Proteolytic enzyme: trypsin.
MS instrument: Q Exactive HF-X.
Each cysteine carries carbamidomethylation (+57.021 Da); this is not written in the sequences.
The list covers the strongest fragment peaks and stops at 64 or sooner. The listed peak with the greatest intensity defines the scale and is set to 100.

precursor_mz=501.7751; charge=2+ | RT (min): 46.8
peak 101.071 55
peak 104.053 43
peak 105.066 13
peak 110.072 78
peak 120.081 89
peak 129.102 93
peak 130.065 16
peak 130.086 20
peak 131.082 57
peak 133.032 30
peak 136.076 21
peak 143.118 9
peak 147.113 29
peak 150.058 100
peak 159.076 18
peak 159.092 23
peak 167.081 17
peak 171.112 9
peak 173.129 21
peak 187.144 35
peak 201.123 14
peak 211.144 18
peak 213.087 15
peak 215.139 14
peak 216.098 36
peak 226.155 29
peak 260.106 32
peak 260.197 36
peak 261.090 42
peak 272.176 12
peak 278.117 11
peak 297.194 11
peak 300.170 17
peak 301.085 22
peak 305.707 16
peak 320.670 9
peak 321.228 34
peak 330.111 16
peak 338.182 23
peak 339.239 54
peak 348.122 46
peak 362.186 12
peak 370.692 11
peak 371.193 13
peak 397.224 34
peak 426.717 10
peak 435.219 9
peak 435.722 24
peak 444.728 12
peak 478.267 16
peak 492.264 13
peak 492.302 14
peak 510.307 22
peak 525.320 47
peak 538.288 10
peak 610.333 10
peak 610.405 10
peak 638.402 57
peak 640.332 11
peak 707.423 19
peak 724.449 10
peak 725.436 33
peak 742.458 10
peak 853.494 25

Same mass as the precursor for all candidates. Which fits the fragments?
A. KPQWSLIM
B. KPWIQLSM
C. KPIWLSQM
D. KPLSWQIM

The answer is C.

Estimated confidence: 99%
Peak assignments: 150.058 [y1], 278.117 [y2], 226.155 [b2], 339.239 [b3], 525.320 [b4], 638.402 [b5], 725.436 [b6], 853.494 [b7], 260.106 [y2-H2O], 261.090 [y2-NH3], 348.122 [y3-NH3], 321.228 [b3-H2O], 707.423 [b6-H2O], 610.405 [a5], 397.224 [internal-PIW], 510.307 [internal-PIWL], 101.071 [immonium Q], 104.053 [immonium M], 159.092 [immonium W]